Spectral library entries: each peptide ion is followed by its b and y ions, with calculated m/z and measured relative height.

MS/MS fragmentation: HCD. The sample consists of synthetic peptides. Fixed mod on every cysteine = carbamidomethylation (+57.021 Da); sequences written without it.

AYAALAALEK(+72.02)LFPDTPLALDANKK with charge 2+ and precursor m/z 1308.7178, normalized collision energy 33
147.11 (1091) "y1"
235.11 (1543) "b2"
275.21 (642) "y2"
306.14 (4973) "b3"
377.18 (3816) "b4"
389.25 (821) "y3"
460.29 (2517) "y4"
490.27 (2973) "b5"
561.30 (4956) "b6"
575.31 (2256) "y5"
632.34 (4809) "b7"
688.40 (1886) "y6"
745.42 (2364) "b8"
759.44 (2641) "y7"
874.47 (1440) "b9"
969.57 (4328) "y9"
1070.62 (3879) "y10"
1074.58 (1210) "b10"
1185.65 (682) "y11"
1282.70 (9999) "y12"
1429.77 (4672) "y13"
1431.79 (792) "b13"
1542.85 (1865) "y14"
1742.97 (1225) "y15"
1872.01 (851) "y16"
1985.10 (464) "y17"

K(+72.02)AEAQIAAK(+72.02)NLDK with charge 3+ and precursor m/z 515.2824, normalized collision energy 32
147.11 (2614) "y1"
262.14 (1986) "y2"
272.16 (4968) "b2"
300.65 (1535) "b5^2"
345.20 (939) "y5^2"
357.20 (660) "b6^2"
375.22 (1535) "y3"
380.71 (1091) "y6^2"
392.71 (610) "b7^2"
401.20 (5351) "b3"
416.23 (1637) "y7^2"
472.24 (5234) "b4"
489.27 (7909) "y4"
528.29 (72) "b9^2"
600.30 (9999) "b5"
641.85 (178) "b11^2"
672.36 (259) "y12^2"
689.38 (4609) "y5"
713.38 (2412) "b6"
760.42 (9555) "y6"
784.42 (351) "b7"
831.46 (8588) "y7"
855.46 (458) "b8"
944.54 (1081) "y8"
1169.62 (72) "b10"

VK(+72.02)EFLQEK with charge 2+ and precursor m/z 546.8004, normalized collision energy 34
147.11 (514) "y1"
276.16 (57) "y2"
300.19 (64) "b2"
397.21 (78) "y6^2"
404.21 (36) "y3"
409.23 (95) "b6^2"
497.27 (35) "y7^2"
517.30 (57) "y4"
576.30 (667) "b4"
664.37 (91) "y5"
793.41 (153) "y6"
817.45 (9999) "b6"
993.53 (98) "y7"

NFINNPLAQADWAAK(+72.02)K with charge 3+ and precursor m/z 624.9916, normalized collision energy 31
147.11 (2485) "y1"
209.64 (56) "y3^2"
262.12 (4108) "b2"
338.19 (272) "y5^2"
347.23 (5400) "y2"
375.20 (2529) "b3"
418.27 (5029) "y3"
431.23 (250) "y7^2"
489.25 (1174) "b4"
489.30 (5576) "y4"
603.29 (9999) "b5"
635.84 (1416) "y11^2"
675.38 (4436) "y5"
700.34 (2697) "b6"
790.41 (4970) "y6"
806.43 (257) "y14^2"
813.43 (702) "b7"
861.45 (5297) "y7"
884.46 (395) "b8"
989.51 (3049) "y8"
1012.52 (241) "b9"
1060.54 (4536) "y9"
1083.56 (240) "b10"
1173.63 (549) "y10"
1198.59 (53) "b11"
1270.68 (490) "y11"
1384.72 (54) "y12"
1455.70 (21) "b13"

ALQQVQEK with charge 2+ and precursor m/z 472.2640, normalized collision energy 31
147.11 (2715) "y1"
185.13 (7431) "b2"
276.16 (2644) "y2"
313.19 (1196) "b3"
316.17 (106) "y5^2"
380.20 (1155) "y6^2"
404.21 (3808) "y3"
436.75 (1061) "y7^2"
441.25 (504) "b4"
503.28 (6225) "y4"
540.31 (189) "b5"
631.34 (7900) "y5"
668.37 (68) "b6"
759.40 (9999) "y6"
797.42 (271) "b7"
872.48 (322) "y7"

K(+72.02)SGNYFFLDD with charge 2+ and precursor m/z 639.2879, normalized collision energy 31
134.04 (4260) "y1"
249.07 (9999) "y2"
288.16 (1022) "b2"
311.65 (49) "b5^2"
345.18 (925) "b3"
362.16 (1809) "y3"
385.18 (501) "b6^2"
458.71 (51) "b7^2"
459.22 (1898) "b4"
509.22 (1090) "y4"
572.77 (141) "b9^2"
622.28 (6855) "b5"
769.35 (4216) "b6"
819.36 (106) "y6"
916.42 (1166) "b7"
1029.50 (436) "b8"
1144.53 (227) "b9"

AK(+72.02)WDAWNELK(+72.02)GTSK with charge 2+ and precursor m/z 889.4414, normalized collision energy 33
147.11 (743) "y1"
234.14 (1324) "y2"
272.16 (9999) "b2"
335.19 (782) "y3"
392.21 (4841) "y4"
458.24 (1359) "b3"
573.27 (1130) "b4"
592.33 (4382) "y5"
644.30 (1195) "b5"
705.41 (2517) "y6"
753.86 (116) "y12^2"
830.38 (500) "b6"
834.46 (1705) "y7"
944.43 (225) "b7"
948.50 (4716) "y8"
1073.47 (229) "b8"
1134.58 (4643) "y9"
1205.62 (4008) "y10"
1320.64 (4729) "y11"
1506.72 (5527) "y12"

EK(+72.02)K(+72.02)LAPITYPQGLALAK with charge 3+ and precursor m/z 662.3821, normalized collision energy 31
147.11 (1788) "y1"
166.12 (27) "y3^2"
218.15 (1151) "y2"
331.23 (511) "y3"
357.71 (337) "b5^2"
399.25 (6791) "y8^2"
402.27 (877) "y4"
406.23 (1167) "b6^2"
480.78 (403) "y9^2"
530.28 (2008) "b3"
572.38 (1980) "y6"
636.37 (229) "y12^2"
643.36 (1462) "b10^2"
643.37 (1462) "b4"
671.89 (214) "y13^2"
700.44 (913) "y7"
714.40 (3825) "b5"
797.49 (9999) "y8"
811.46 (87) "b6"
924.54 (377) "b7"
928.55 (83) "y16^2"
960.55 (1245) "y9"
1025.59 (455) "b8"
1061.60 (1388) "y10"
1174.68 (61) "y11"
1188.65 (197) "b9"
1271.74 (284) "y12"

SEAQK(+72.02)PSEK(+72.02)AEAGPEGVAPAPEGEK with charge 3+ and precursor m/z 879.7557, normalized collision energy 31
147.11 (9999) "y1"
217.08 (2966) "b2"
276.16 (3047) "y2"
288.12 (464) "b3"
333.18 (2351) "y3"
357.18 (93) "b6^2"
364.18 (2512) "y7^2"
399.70 (677) "y8^2"
416.18 (896) "b4"
462.22 (1247) "y4"
559.27 (4123) "y5"
565.27 (233) "b9^2"
590.80 (2245) "y12^2"
616.29 (5366) "b5"
630.31 (2413) "y6"
713.35 (680) "b6"
727.36 (9501) "y7"
798.40 (7665) "y8"
842.39 (1661) "b15^2"
897.47 (1008) "y9"
954.49 (2324) "y10"
1011.49 (491) "y20^2"
1083.53 (1362) "y11"
1088.52 (446) "b21^2"
1129.54 (555) "b9"
1175.57 (141) "y22^2"
1180.58 (1811) "y12"
1200.57 (163) "b10"
1237.61 (642) "y13"
1329.62 (524) "b11"
1508.72 (303) "y16"

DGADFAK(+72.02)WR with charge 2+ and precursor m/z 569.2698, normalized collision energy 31
173.06 (9999) "b2"
175.12 (2663) "y1"
244.09 (4990) "b3"
316.68 (150) "y4^2"
359.12 (3305) "b4"
361.20 (4262) "y2"
390.21 (953) "y5^2"
447.73 (25) "y6^2"
483.25 (25) "y7^2"
506.19 (411) "b5"
511.76 (36) "y8^2"
561.31 (6230) "y3"
577.23 (269) "b6"
632.35 (9779) "y4"
777.34 (127) "b7"
779.42 (6918) "y5"
894.45 (8193) "y6"
963.42 (39) "b8"
965.48 (819) "y7"
1022.51 (89) "y8"

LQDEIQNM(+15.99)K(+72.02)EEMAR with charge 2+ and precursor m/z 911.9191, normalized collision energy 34
175.12 (4116) "y1"
242.15 (9999) "b2"
246.16 (3149) "y2"
357.18 (6567) "b3"
377.20 (4633) "y3"
486.22 (7358) "b4"
506.24 (5141) "y4"
548.74 (633) "y8^2"
599.30 (595) "b5"
635.28 (4907) "y5"
835.40 (4960) "y6"
982.43 (2563) "y7"
1096.48 (6991) "y8"
1224.53 (6703) "y9"
1337.62 (2644) "y10"
1466.66 (735) "y11"
1581.69 (3166) "y12"

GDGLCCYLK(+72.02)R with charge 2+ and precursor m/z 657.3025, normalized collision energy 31
173.06 (3969) "b2"
175.12 (9999) "y1"
230.08 (9867) "b3"
343.16 (2937) "b4"
375.24 (6933) "y2"
488.32 (5590) "y3"
503.19 (267) "b5"
570.25 (85) "b9^2"
651.38 (7743) "y4"
1256.58 (1117) "y9"

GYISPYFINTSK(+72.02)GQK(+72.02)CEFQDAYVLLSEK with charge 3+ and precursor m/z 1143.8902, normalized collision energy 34
147.11 (2768) "y1"
221.09 (3503) "b2"
276.16 (1285) "y2"
334.18 (3235) "b3"
363.19 (9999) "y3"
421.21 (2680) "b4"
476.27 (6933) "y4"
589.36 (7704) "y5"
681.32 (815) "b6"
688.42 (4050) "y6"
722.36 (693) "b12^2"
828.39 (2539) "b7"
851.49 (3239) "y7"
922.52 (3403) "y8"
941.48 (1645) "b8"
1037.55 (4538) "y9"
1055.52 (558) "b9"
1156.57 (416) "b10"
1165.61 (3020) "y10"
1312.68 (3520) "y11"
1441.72 (2783) "y12"
1443.72 (1031) "b12"
1628.80 (384) "b14"

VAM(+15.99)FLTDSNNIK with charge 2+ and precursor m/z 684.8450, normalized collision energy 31
147.11 (2920) "y1"
171.11 (4157) "b2"
260.20 (950) "y2"
318.15 (5048) "b3"
374.24 (1448) "y3"
465.22 (1151) "b4"
488.28 (602) "y4"
526.27 (77) "y9^2"
575.31 (2783) "y5"
578.30 (298) "b5"
599.79 (326) "y10^2"
679.35 (225) "b6"
690.34 (2964) "y6"
791.39 (9999) "y7"
794.38 (196) "b7"
881.41 (106) "b8"
904.47 (6430) "y8"
1051.54 (4885) "y9"
1198.58 (357) "y10"
1222.58 (162) "b11"